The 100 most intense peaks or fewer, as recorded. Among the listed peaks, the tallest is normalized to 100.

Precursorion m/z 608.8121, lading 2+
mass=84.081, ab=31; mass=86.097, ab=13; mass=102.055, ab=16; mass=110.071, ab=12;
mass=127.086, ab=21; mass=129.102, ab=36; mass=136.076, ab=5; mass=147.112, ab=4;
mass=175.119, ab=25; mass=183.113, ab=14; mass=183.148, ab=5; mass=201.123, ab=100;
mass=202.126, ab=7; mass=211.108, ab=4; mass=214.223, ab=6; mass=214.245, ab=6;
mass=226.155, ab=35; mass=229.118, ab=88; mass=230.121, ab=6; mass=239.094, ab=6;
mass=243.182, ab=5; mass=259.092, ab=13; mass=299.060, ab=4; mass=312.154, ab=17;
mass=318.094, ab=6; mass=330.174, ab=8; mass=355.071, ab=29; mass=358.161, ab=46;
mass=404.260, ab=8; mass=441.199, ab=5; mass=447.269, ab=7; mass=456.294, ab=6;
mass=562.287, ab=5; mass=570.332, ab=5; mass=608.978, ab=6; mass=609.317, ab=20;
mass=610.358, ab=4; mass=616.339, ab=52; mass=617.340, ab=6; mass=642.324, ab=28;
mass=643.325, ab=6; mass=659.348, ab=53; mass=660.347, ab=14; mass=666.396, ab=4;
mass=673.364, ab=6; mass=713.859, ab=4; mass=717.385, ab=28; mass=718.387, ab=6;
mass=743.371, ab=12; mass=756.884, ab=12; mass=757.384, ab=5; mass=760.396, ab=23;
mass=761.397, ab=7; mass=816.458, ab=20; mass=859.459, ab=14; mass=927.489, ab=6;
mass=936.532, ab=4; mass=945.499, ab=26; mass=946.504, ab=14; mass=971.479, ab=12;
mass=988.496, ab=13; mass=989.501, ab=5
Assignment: VEEVTPDK[Carbamyl]TR (fairly confident, 85%)
Modifications: carbamylation on K8
Chemical formula: C50H85N15O20
Error: +0.1 ppm
Share of listed intensity explained: 50%
Bonds covered: 7 of 9
Source protein: 60S ribosomal protein L18a (DPMN_117837, A0A9D4GGG1)
Residues: 129-138
Organism: Dreissena polymorpha
Measured neutral mass: 1215.610 Da
Residues the ladder does not order: V1-E2, K8-T9
Annotation:
  102.06 immonium E
  175.12 y_1
  201.12 a_2
  202.13 a_2 isotope
  211.11 b_2-H2O
  229.12 b_2
  230.12 b_2 isotope
  259.09 int EE
  330.17 y_5++
  358.16 b_3
  447.27 y_3
  562.29 y_4
  642.32 y_5-NH3
  643.33 y_5-NH3 isotope
  659.35 y_5
  660.35 y_5 isotope
  743.37 y_6-NH3
  760.40 y_6
  761.40 y_6 isotope
  859.46 y_7
  971.48 y_8-NH3
  988.50 y_8
  989.50 y_8 isotope

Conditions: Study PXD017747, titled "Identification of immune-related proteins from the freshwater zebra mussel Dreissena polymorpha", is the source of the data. Sample origin: Dreissena polymorpha. The protease used was trypsin. What were the spectra measured on? Q Exactive HF.